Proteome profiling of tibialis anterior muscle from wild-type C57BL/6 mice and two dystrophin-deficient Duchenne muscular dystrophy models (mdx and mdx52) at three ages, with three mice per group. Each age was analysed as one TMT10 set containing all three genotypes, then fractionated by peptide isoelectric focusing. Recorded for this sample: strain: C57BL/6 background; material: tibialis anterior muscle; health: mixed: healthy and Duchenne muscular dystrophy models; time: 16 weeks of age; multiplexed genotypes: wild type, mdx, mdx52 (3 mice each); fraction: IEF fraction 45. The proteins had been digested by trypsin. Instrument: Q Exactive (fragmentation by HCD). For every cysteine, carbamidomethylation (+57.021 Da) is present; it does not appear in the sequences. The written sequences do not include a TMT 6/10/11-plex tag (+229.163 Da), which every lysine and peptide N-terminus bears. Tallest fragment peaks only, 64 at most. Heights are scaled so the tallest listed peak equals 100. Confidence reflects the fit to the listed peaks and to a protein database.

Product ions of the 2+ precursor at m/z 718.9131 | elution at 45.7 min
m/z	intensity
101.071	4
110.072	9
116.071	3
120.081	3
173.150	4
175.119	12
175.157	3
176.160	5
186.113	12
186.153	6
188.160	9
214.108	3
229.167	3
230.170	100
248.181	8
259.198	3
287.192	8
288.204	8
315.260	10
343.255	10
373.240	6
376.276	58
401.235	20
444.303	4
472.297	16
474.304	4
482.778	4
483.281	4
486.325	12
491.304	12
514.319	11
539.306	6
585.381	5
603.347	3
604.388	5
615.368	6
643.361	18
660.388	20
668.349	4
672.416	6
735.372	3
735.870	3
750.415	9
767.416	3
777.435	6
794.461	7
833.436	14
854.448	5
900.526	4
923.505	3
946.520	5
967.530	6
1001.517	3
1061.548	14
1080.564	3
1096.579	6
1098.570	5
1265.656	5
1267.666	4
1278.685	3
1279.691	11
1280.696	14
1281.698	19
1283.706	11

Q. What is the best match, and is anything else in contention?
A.
* GNLEW[+3.9949]LDK	probable, 90%

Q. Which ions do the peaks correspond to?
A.
230.170 cleaved tag
376.276 y1
401.235 b2
643.361 b4
833.436 b5
1061.548 b7
486.325 a3
491.304 y2
514.319 b3
287.192 b1
794.461 y4
777.435 y4-NH3
615.368 a4
373.240 a2
604.388 y3
946.520 b6
259.198 a1
923.505 y5

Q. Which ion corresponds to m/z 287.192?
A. What appears at m/z 287.192 is b1, namely the first residue (G), charge 1+.

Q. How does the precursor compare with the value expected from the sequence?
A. The computed m/z is 718.9111; the error is therefore +2.8 ppm.

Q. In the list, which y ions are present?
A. y1, y2, y3, y4 and y5.